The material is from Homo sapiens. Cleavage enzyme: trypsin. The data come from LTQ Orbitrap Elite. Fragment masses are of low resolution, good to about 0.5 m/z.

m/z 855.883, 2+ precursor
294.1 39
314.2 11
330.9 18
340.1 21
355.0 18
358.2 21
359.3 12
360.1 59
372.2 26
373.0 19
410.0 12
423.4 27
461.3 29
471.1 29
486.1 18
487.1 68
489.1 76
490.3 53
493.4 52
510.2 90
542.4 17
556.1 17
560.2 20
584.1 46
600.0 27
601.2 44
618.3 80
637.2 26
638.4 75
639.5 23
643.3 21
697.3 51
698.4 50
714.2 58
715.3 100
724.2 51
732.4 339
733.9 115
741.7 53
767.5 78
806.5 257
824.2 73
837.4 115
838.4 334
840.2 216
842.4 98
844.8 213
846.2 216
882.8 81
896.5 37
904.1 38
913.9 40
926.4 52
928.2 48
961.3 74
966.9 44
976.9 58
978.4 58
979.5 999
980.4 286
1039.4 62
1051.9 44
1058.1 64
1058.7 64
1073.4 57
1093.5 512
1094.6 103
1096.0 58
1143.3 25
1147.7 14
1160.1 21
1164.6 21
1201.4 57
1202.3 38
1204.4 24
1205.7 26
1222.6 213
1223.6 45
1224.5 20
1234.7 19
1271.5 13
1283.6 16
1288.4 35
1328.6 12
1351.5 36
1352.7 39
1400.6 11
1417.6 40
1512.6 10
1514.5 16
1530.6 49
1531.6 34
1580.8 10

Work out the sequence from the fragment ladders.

The uncharged mass of the precursor at m/z 855.883 (2+) is 1709.751 Da.

Here is the y series, read from the C-terminus and starting from water plus a proton (19.018):
y2 294.1: +275.1 = a gap that fits C(+57.02) + D, or F + K/Q, or K/Q + M(+15.99) (order open)
y3 423.4: +129.3 = E
y4 510.2: +86.8 = S
y5 638.4: +128.2 = K/Q
y6 767.5: +129.1 = E
y8 979.5: +212.0 = a gap that fits D + P, or L/I + V (order open)
y9 1093.5: +114.0 = N
y10 1222.6: +129.1 = E
y11 1351.5: +128.9 = E
The whole peptide (MH+) lies 359.3 above the last y ion, matching residues left unassigned

For the b series, read from the N-terminus and start from a proton (1.007):
b? 360.1: +359.1 = residues left unassigned
b? 489.1: +129.0 = E
b? 618.3: +129.2 = E
b? 732.4: +114.1 = N
b? 1073.4: +341.0 = residues left unassigned
b? 1201.4: +128.0 = K/Q
b? 1288.4: +87.0 = S
b? 1417.6: +129.2 = E
b? 1530.6: +113.0 = L/I
MH+ minus water minus the last b ion: 162.1 = residues left unassigned

What the steps support is {359.1}EEN{212.0}E(K/Q)SEL{162.1}; they leave the rest open. Each L may be isoleucine.

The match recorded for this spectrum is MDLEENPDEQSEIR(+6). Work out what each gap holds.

Gap 359.1 -> MDL (359.151)
Gap 212.0 -> PD (212.080)
Gap 162.1 -> R(+6) (162.121)
Peptide mass: 1709.751 Da (calculated).

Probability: 0.99
Fragment ions: y2 (294.1), y3 (423.4), y4 (510.2), y5 (638.4), y6 (767.5), y8 (979.5), y9 (1093.5), y10 (1222.6), y11 (1351.5), b3 (360.1), b4 (489.1), b5 (618.3), b6 (732.4), b9 (1073.4), b10 (1201.4), b11 (1288.4), b12 (1417.6), b13 (1530.6), y4-17 (493.4), b4-18 (471.1), b6-18 (714.2), b6-17 (715.3), b8-18 (926.4), a4 (461.3), y5+i (639.5), y8+i (980.4), y9+i (1094.6), b10+i (1202.3), y10+i (1223.6), b13+i (1531.6)